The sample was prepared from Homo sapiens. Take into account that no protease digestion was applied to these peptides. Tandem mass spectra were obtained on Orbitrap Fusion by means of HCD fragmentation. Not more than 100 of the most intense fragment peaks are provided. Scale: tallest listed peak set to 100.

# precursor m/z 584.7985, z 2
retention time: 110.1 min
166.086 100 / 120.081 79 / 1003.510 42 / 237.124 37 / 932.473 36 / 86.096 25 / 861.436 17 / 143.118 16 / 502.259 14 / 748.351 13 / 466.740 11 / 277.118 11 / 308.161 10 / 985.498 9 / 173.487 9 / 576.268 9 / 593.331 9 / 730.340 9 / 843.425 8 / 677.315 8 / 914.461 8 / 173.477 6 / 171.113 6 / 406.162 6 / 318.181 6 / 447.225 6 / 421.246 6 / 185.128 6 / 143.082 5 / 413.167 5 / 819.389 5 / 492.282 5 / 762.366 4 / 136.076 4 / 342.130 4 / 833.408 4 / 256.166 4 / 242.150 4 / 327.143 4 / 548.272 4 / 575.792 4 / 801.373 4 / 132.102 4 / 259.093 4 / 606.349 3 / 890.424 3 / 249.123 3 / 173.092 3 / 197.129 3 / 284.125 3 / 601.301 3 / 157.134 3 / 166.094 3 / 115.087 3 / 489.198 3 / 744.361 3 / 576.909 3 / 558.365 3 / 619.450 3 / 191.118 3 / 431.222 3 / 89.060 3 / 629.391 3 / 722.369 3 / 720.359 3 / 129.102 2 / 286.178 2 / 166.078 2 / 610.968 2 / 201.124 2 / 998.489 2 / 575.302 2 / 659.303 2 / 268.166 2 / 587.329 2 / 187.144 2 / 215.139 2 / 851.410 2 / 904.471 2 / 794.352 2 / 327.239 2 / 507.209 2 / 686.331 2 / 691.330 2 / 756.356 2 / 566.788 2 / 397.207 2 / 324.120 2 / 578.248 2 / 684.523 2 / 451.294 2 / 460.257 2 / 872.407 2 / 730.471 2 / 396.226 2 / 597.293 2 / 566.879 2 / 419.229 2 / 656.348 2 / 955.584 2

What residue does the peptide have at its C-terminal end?
Phenylalanine (F)

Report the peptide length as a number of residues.
Number of residues: 11.

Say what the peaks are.
166.086: y1 +F; 237.124: y2 +A; 308.161: y3 +A; 421.246: y4 +L; 492.282: y5 +A; 593.331: y6 +T; 722.369: y7 +E; 851.410: y8 +E; 998.489: y9 +F; 171.113: b2 +GL; 318.181: b3 +F; 447.225: b4 +E; 576.268: b5 +E; 677.315: b6 +T; 748.351: b7 +A; 861.436: b8 +L; 932.473: b9 +A; 1003.510: b10 +A; 833.408: y8-H2O; 659.303: b6-H2O; 730.340: b7-H2O; 843.425: b8-H2O; 914.461: b9-H2O; 985.498: b10-H2O; 143.118: a2; 419.229: a4; 548.272: a5; 720.359: a7; 575.792: precursor-H2O^2+; 115.087: int AA-CO; 143.082: int AA; 157.134: int AL-CO; 173.092: int TA; 185.128: int AL; 249.123: int FE-CO; 256.166: int ALA; 259.093: int EE; 268.166: int TAL-H2O; 277.118: int FE; 286.178: int TAL; 406.162: int FEE; 507.209: int FEET; 86.096: L/I immonium; 120.081: F immonium

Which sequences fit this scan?
GLFEETALAAF, almost certain, 99%

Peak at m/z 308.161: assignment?
m/z 308.161 is due to y3, that is, the last 3 residues (AAF), charge 1+.

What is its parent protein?
Sodium/potassium-transporting ATPase subunit alpha-1 (ATP1A1, P05023), residues 957 to 967; number of other genes with the same peptide: 1.

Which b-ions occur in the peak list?
b2, b3, b4, b5, b6, b7, b8, b9 and b10.